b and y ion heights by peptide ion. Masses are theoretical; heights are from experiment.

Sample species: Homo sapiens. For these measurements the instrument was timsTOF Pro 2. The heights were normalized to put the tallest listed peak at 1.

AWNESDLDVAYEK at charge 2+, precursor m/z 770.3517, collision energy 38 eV
439.219:1.00 y(3)
837.435:0.74 y(7)
1039.494:0.68 y(9)
724.351:0.59 y(6)
1393.591:0.52 b(12)
816.352:0.52 b(7)
501.209:0.51 b(4)
609.324:0.47 y(5)
952.462:0.47 y(8)
372.167:0.46 b(3)
703.268:0.44 b(6)
931.379:0.43 b(8)
1282.580:0.41 y(11)
510.256:0.29 y(4)
1264.548:0.28 b(11)
1168.537:0.26 y(10)

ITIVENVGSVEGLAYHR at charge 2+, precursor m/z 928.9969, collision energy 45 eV
1088.548:1.00 y(10)
1430.702:0.83 y(13)
716.384:0.71 y(6)
1031.527:0.61 y(9)
845.426:0.48 y(7)
1141.610:0.45 b(11)
1301.660:0.26 y(12)

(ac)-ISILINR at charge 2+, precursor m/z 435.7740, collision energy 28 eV
628.414:1.00 y(5)
515.330:0.87 y(4)
289.162:0.68 y(2)
356.218:0.58 b(3)
243.134:0.50 b(2)
402.246:0.38 y(3)
469.302:0.32 b(4)
582.386:0.21 b(5)

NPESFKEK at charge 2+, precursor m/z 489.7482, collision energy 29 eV
551.319:1.00 y(4)
832.384:0.82 b(7)
864.446:0.79 y(7)
404.250:0.73 y(3)
638.351:0.62 y(5)
767.393:0.61 y(6)
341.146:0.37 b(3)

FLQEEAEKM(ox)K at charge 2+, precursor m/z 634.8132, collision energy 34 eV
261.160:1.00 b(2)
880.408:0.93 y(7)
422.243:0.77 y(3)
622.323:0.66 y(5)
1008.467:0.58 y(8)
751.365:0.41 y(6)
1122.514:0.33 b(9)
551.286:0.24 y(4)

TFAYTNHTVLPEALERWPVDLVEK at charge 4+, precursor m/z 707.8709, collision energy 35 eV
792.425:1.00 y(13)^2
1148.573:0.90 b(10)
488.308:0.88 y(4)
840.951:0.85 y(14)^2
897.493:0.72 y(15)^2
320.160:0.63 b(3)
997.552:0.63 y(17)^2
1035.489:0.36 b(9)

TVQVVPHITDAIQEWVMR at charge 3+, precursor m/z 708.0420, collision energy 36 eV
798.404:1.00 y(13)^2
897.472:0.99 y(15)^2
720.350:0.91 y(5)
961.492:0.84 y(7)
848.408:0.80 y(6)
329.182:0.73 b(3)
961.501:0.65 y(16)^2
975.562:0.64 b(9)
428.250:0.63 b(4)
591.307:0.62 y(4)
381.219:0.52 b(7)^2
847.938:0.48 y(14)^2
1248.604:0.48 y(10)
405.228:0.48 y(3)
1161.626:0.45 b(11)
1361.688:0.35 y(11)
581.317:0.33 b(11)^2
1147.556:0.25 y(9)
1032.530:0.24 y(8)
874.515:0.23 b(8)
1274.710:0.18 b(12)

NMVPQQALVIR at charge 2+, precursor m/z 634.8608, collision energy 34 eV
345.159:1.00 b(3)
924.562:0.55 y(8)
571.393:0.25 y(5)
500.355:0.24 y(4)
699.451:0.19 y(6)
698.329:0.17 b(6)
246.091:0.13 b(2)
827.510:0.12 y(7)
1023.631:0.06 y(9)